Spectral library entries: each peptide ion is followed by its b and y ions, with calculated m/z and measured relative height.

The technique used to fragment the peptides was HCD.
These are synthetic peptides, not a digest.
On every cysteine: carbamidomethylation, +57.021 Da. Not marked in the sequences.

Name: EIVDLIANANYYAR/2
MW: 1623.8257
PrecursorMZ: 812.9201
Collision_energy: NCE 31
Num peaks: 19
175.119 7 y1
243.134 27 b2
246.156 4 y2
342.202 8 b3
409.219 7 y3
457.229 30 b4
528.267 2 y9++
570.313 19 b5
572.283 4 y4
683.397 3 b6
686.326 10 y5
754.435 1 b7
757.363 14 y6
871.406 38 y7
942.443 100 y8
1055.527 50 y9
1168.611 14 y10
1283.638 26 y11
1382.706 12 y12

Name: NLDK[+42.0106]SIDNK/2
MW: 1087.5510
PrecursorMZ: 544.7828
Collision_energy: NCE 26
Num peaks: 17
147.113 4 y1
228.134 31 b2
261.156 19 y2
343.161 6 b3
373.706 2 y6++
376.183 16 y3
431.219 4 y7++
487.761 17 y8++
489.267 7 y4
513.267 7 b4
576.299 25 y5
600.299 3 b5
713.383 2 b6
746.404 22 y6
828.410 3 b7
861.431 100 y7
974.515 3 y8

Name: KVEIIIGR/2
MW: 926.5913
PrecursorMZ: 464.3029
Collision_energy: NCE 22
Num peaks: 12
228.171 19 b2
232.140 6 y2
345.224 11 y3
357.213 8 b3
400.255 2 y7++
458.309 26 y4
470.297 9 b4
571.393 25 y5
583.381 5 b5
696.465 4 b6
700.435 100 y6
799.504 72 y7

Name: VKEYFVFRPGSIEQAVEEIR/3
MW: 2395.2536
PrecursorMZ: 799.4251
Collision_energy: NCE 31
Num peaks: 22
175.119 13 y1
228.171 17 b2
288.203 8 y2
357.213 12 b3
417.246 3 y3
546.288 4 y4
645.357 4 y5
664.346 4 y12++
667.345 3 b5
716.394 4 y6
742.397 5 y13++
766.413 14 b6
815.931 17 y14++
844.452 5 y7
865.465 23 y15++
938.999 38 y16++
973.495 4 y8
1020.531 54 y17++
1085.052 100 y18++
1149.100 4 y19++
1310.689 3 b11
1327.685 10 y12

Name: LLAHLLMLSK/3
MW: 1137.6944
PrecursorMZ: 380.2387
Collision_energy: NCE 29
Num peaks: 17
147.113 51 y1
218.139 6 b4++
227.175 21 b2
234.145 60 y2
347.229 29 y3
421.252 100 y7++
435.271 32 b4
456.770 35 y8++
478.269 31 y4
513.312 19 y9++
548.355 23 b5
591.353 44 y5
661.440 7 b6
704.438 62 y6
792.480 6 b7
841.496 13 y7
912.534 3 y8

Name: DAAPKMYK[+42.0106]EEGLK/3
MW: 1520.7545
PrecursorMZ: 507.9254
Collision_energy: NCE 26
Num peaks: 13
147.113 4 y1
187.071 34 b2
258.108 7 b3
317.218 4 y3
575.304 7 y5
584.308 9 y9++
632.834 100 y10++
668.352 63 y11++
703.871 4 y12++
745.409 4 y6
908.472 5 y7
1039.513 9 y8
1167.608 1 y9

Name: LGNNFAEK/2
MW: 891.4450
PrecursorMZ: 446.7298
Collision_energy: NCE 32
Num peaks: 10
147.113 13 y1
171.113 17 b2
276.155 11 y2
285.156 2 b3
347.193 21 y3
399.199 1 b4
494.261 14 y4
608.304 13 y5
722.347 27 y6
779.368 100 y7

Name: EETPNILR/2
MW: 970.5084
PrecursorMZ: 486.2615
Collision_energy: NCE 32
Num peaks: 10
175.119 13 y1
259.092 16 b2
288.203 20 y2
306.695 49 y5++
357.219 7 y6++
401.287 12 y3
515.330 28 y4
612.383 100 y5
713.430 29 y6
842.473 3 y7